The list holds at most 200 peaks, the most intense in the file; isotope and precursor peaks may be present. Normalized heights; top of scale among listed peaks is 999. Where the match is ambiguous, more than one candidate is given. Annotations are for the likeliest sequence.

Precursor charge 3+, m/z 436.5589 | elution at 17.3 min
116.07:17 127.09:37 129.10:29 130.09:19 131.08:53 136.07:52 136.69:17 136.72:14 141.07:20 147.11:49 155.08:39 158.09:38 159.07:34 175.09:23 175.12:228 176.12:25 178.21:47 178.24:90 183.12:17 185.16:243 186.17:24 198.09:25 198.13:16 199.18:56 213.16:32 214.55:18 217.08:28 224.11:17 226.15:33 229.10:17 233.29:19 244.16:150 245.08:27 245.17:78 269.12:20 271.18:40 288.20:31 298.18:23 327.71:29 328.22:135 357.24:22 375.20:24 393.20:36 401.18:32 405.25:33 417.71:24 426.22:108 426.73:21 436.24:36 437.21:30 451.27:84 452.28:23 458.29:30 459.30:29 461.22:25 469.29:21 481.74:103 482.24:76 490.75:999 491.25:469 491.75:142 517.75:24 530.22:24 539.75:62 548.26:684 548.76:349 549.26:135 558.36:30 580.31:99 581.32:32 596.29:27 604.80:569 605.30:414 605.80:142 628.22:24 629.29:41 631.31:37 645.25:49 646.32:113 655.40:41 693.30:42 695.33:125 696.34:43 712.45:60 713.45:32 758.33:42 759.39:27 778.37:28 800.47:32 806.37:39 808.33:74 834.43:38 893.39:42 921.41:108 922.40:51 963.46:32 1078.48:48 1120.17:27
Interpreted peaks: y1 +R at 175.12, y2 +I at 288.20, y3 +Y at 451.27, y4 +E at 580.31, y5 +D at 695.33, y6²⁺ +R at 426.22, y7²⁺ +E at 490.75, y8²⁺ +D at 548.26, y9²⁺ +L at 604.80, b2 +VL at 213.16, y1-NH3 at 158.09, y2-NH3 at 271.18, y6-NH3 at 834.43, y6-NH3²⁺ at 417.71, y7-NH3 at 963.46, y7-H2O²⁺ at 481.74, y8-NH3 at 1078.48, y8-NH3²⁺ at 539.75, b5-NH3 at 596.29, a2 at 185.16, int. DE at 245.08, imm(Y) at 136.07, y1 13C at 176.12, a2 13C at 186.17, y7-H2O²⁺ 13C at 482.24, y7²⁺ 13C at 491.25, y7²⁺ 13C2 at 491.75, y8²⁺ 13C at 548.76, y8²⁺ 13C2 at 549.26, y4 13C at 581.32, y9²⁺ 13C at 605.30, y9²⁺ 13C2 at 605.80, y5 13C at 696.34
Suggested sequence: VLDERDEYIR, probability 99%
Modifications: none; Elemental formula: C56H90N16O20; Precursor mass error: +2.4 ppm; Intensity explained: 69%; Cleavages seen: 9 of 9

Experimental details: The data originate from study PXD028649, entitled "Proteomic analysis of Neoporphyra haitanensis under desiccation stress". Taxon: Pyropia haitanensis. Freeze-dried thalli lysed in SDT buffer, acetone-precipitated, trypsin-digested, desalted; peptides fractionated and analysed by nano-LC (Easy-nLC 1200, PepMap C18) MS/MS on an Orbitrap Fusion Lumos; label-free quantification. For digestion, trypsin was used. These are HCD spectra acquired on Orbitrap Fusion Lumos.